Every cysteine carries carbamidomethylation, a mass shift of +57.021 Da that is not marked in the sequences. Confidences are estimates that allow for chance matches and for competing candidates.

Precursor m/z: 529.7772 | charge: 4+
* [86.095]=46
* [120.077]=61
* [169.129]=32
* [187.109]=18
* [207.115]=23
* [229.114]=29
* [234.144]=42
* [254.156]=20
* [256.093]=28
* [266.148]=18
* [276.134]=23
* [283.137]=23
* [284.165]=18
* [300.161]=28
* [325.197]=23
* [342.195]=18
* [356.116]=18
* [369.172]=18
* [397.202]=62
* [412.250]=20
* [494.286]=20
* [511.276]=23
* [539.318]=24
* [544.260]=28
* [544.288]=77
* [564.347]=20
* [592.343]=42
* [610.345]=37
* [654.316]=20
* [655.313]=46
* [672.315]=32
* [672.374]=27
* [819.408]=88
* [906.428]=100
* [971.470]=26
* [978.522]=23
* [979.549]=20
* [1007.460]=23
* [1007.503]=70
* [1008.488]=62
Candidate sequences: {"VGPVSVAIDASLTSFQFYSK": 0.90}
PTMs: none | Formula: C98H150N22O30 | Monoisotopic mass: 2115.0888 Da | Precursor error: -4.3 ppm | Intensity explained: 47% | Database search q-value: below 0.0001 | Protein match: Cathepsin K (CTSK, P43235) | Taxon: Homo sapiens | Observed mass: 2115.080 Da | Order not fixed by the main ion series: V1-V6, I8-L12, F15-F17, S19-K20
Peak annotations:
906.428: y7
819.408: y6
1007.503: y8
397.202: y3
86.095: imm L/I
655.313: y5-NH3
234.144: y2
592.343: b7-H2O
610.345: b7
539.318: b6
276.134: FQ internal
978.522: b11-H2O
654.316: y5-H2O
187.109: VS internal

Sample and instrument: The biological source of the sample is Homo sapiens. The peptides result from digestion with trypsin. Measurements were performed with TripleTOF 5600 as the instrument.